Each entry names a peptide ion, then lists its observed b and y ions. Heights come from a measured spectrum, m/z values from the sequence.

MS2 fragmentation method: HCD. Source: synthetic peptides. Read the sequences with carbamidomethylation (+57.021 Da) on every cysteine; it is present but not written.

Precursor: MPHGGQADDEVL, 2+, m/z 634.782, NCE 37
1038.39 : 100 (b10)
909.35 : 61 (b9)
794.33 : 23 (b8)
679.30 : 14 (b7)
608.26 : 26 (b6)
455.18 : 24 (b9 2+)
397.67 : 8 (b8 2+)
366.16 : 16 (b3)
231.17 : 17 (y2)
132.10 : 45 (y1)

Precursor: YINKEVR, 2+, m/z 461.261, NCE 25
758.45 : 5 (y6)
645.37 : 100 (y5)
531.32 : 16 (y4)
403.23 : 12 (y3)
391.20 : 8 (b3)
379.73 : 31 (y6 2+)
323.19 : 37 (y5 2+)
277.15 : 21 (b2)
274.19 : 6 (y2)
175.12 : 14 (y1)

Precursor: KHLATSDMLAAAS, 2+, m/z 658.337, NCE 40
1068.55 : 7 (b10)
997.51 : 15 (b9)
884.43 : 91 (b8)
753.39 : 70 (b7)
638.36 : 7 (b6)
551.33 : 12 (b5)
499.26 : 10 (b9 2+)
450.28 : 41 (b4)
442.72 : 21 (b8 2+)
379.25 : 50 (b3)
377.20 : 35 (b7 2+)
266.16 : 57 (b2)
248.12 : 7 (y3)
177.09 : 100 (y2)
106.05 : 66 (y1)

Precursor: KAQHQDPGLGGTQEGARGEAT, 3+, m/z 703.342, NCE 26
1400.68 : 2 (y15)
1303.62 : 2 (y14)
1246.60 : 2 (y13)
1190.59 : 6 (b12)
1133.52 : 39 (y12)
1089.54 : 10 (b11)
1076.50 : 15 (y11)
1032.52 : 12 (b10)
1019.48 : 11 (y10)
994.98 : 25 (b20 2+)
990.46 : 4 (y20 2+)
975.50 : 31 (b9)
959.46 : 23 (b19 2+)
954.94 : 2 (y19 2+)
918.43 : 41 (y9)
894.94 : 3 (b18 2+)
890.91 : 6 (y18 2+)
866.43 : 11 (b17 2+)
862.42 : 17 (b8)
822.38 : 4 (y17 2+)
790.37 : 68 (y8)
788.38 : 5 (b16 2+)
758.36 : 6 (y16 2+)
752.86 : 6 (b15 2+)
724.35 : 45 (b14 2+)
708.34 : 94 (b6)
700.84 : 100 (y15 2+)
661.33 : 74 (y7)
659.83 : 38 (b13 2+)
652.32 : 4 (y14 2+)
623.80 : 5 (y13 2+)
604.30 : 17 (y6)
595.80 : 49 (b12 2+)
593.32 : 15 (b5)
567.26 : 10 (y12 2+)
545.28 : 31 (b11 2+)
538.75 : 4 (y11 2+)
533.27 : 9 (y5)
516.76 : 40 (b10 2+)
510.24 : 9 (y10 2+)
488.25 : 80 (b9 2+)
465.26 : 17 (b4)
459.72 : 11 (y9 2+)
431.71 : 45 (b8 2+)
403.20 : 4 (b7 2+)
395.69 : 1 (y8 2+)
377.17 : 2 (y4)
354.67 : 19 (b6 2+)
328.20 : 7 (b3)
297.16 : 2 (b5 2+)
200.14 : 2 (b2)
191.10 : 15 (y2)
120.07 : 18 (y1)
110.07 : 1 (imm H)

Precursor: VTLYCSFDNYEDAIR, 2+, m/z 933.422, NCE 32
1552.64 : 67 (y12)
1389.57 : 100 (y11)
1229.54 : 97 (y10)
1142.51 : 27 (y9)
995.44 : 51 (y8)
880.42 : 63 (y7)
766.37 : 54 (y6)
474.27 : 18 (y4)
359.24 : 29 (y3)
201.12 : 21 (b2)
175.12 : 60 (y1)

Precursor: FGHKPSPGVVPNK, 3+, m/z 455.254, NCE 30
1006.55 : 10 (b10)
907.48 : 13 (b9)
894.50 : 16 (y9)
710.42 : 13 (y7)
654.34 : 16 (b6)
613.37 : 28 (y6)
608.84 : 22 (y12 2+)
567.30 : 8 (b5)
503.78 : 29 (b10 2+)
470.25 : 16 (b4)
457.28 : 27 (y4)
454.24 : 39 (b9 2+)
404.71 : 12 (b8 2+)
376.20 : 12 (b7 2+)
358.21 : 100 (y3)
355.71 : 60 (y7 2+)
342.16 : 18 (b3)
327.67 : 18 (b6 2+)
261.16 : 10 (y2)
205.10 : 6 (b2)
147.11 : 39 (y1)

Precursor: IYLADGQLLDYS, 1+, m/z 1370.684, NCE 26
1265.64 : 15 (b11)
1257.60 : 1 (y11)
1102.58 : 45 (b10)
1094.54 : 6 (y10)
987.55 : 30 (b9)
981.45 : 7 (y9)
910.42 : 4 (y8)
874.47 : 100 (b8)
795.39 : 5 (y7)
761.38 : 83 (b7)
738.37 : 6 (y6)
633.32 : 11 (b6)
610.31 : 7 (y5)
576.30 : 23 (b5)
497.22 : 4 (y4)
461.28 : 13 (b4)
390.24 : 21 (b3)
384.14 : 2 (y3)
277.15 : 20 (b2)
269.11 : 2 (y2)

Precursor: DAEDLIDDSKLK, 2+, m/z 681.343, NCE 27
1215.57 : 8 (b11)
1175.62 : 14 (y10)
1046.57 : 47 (y9)
931.55 : 37 (y8)
818.46 : 100 (y7)
772.34 : 3 (b7)
705.38 : 93 (y6)
657.31 : 15 (b6)
623.83 : 21 (y11 2+)
590.35 : 20 (y5)
588.31 : 49 (y10 2+)
544.22 : 55 (b5)
523.79 : 12 (y9 2+)
475.32 : 16 (y4)
466.28 : 6 (y8 2+)
431.14 : 73 (b4)
409.73 : 2 (y7 2+)
388.29 : 4 (y3)
316.11 : 28 (b3)
260.20 : 14 (y2)
187.07 : 48 (b2)
147.11 : 22 (y1)

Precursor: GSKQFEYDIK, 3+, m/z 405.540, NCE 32
942.46 : 2 (y7)
814.40 : 4 (y6)
677.33 : 4 (b6)
667.33 : 10 (y5)
548.28 : 12 (b5)
538.29 : 43 (y4)
535.78 : 2 (y8 2+)
401.21 : 25 (b4)
375.22 : 24 (y3)
339.17 : 1 (b6 2+)
273.16 : 14 (b3)
269.65 : 2 (y4 2+)
260.20 : 100 (y2)
147.11 : 70 (y1)
145.06 : 8 (b2)
137.08 : 4 (b3 2+)

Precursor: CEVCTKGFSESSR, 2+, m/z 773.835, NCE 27
1257.59 : 32 (y11)
1198.49 : 11 (b10)
1158.52 : 69 (y10)
998.49 : 37 (y9)
897.44 : 44 (y8)
769.35 : 100 (y7)
629.30 : 85 (y11 2+)
579.76 : 15 (y10 2+)
565.26 : 13 (y5)
389.15 : 44 (b3)
349.18 : 13 (y3)
290.08 : 68 (b2)
175.12 : 10 (y1)

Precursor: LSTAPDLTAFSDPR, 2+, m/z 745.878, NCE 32
1377.66 : 1 (y13)
1290.63 : 1 (y12)
1219.58 : 1 (b12)
1189.58 : 2 (y11)
1118.55 : 25 (y10)
1021.49 : 2 (y9)
906.47 : 5 (y8)
870.46 : 1 (b9)
799.42 : 1 (b8)
793.38 : 6 (y7)
698.37 : 1 (b7)
692.34 : 4 (y6)
621.30 : 3 (y5)
595.30 : 1 (y11 2+)
585.29 : 1 (b6)
559.78 : 4 (y10 2+)
474.23 : 1 (y4)
470.26 : 1 (b5)
387.20 : 1 (y3)
373.21 : 2 (b4)
302.17 : 4 (b3)
272.17 : 100 (y2)
201.12 : 4 (b2)
175.12 : 3 (y1)